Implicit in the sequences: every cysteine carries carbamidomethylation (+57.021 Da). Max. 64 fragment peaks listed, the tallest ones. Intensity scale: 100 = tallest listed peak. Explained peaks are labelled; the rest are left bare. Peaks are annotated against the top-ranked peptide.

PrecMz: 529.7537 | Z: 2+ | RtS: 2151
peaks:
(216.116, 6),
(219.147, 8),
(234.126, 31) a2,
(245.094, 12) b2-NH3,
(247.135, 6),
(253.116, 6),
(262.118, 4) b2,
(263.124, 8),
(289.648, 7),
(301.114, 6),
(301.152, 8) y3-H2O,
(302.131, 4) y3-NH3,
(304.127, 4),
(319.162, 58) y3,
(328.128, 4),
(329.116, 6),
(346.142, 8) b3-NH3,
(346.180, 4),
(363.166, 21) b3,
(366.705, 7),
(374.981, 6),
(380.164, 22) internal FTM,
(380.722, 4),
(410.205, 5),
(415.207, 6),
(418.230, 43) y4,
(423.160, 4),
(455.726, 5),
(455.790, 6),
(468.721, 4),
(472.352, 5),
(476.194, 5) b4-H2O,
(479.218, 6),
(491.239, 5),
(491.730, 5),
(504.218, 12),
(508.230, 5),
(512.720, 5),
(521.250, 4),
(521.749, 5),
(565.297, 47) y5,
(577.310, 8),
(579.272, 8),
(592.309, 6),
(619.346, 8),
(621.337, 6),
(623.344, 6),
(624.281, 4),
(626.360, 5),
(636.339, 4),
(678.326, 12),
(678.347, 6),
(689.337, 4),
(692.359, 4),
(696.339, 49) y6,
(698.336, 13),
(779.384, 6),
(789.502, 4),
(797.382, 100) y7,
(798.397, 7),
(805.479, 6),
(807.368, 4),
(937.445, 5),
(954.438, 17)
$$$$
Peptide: NFTMFVN[+0.9840]GK
Chance of being right: 90%
Mods: deamidation on N7
Molecular formula: C48H71N11O14S
Theoretical neutral mass: 1057.4903 Da
Share of listed intensity explained: 57%
Bond coverage: 5 of 8
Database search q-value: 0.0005

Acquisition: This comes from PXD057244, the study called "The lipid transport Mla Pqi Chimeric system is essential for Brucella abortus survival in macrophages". Species sampled: Brucella abortus. Sample conditions: material: cell lysate; extract: Strep-tag affinity pull-down of MpcA (MagStrep XT beads). Protein cleavage by trypsin. The data come from timsTOF Pro.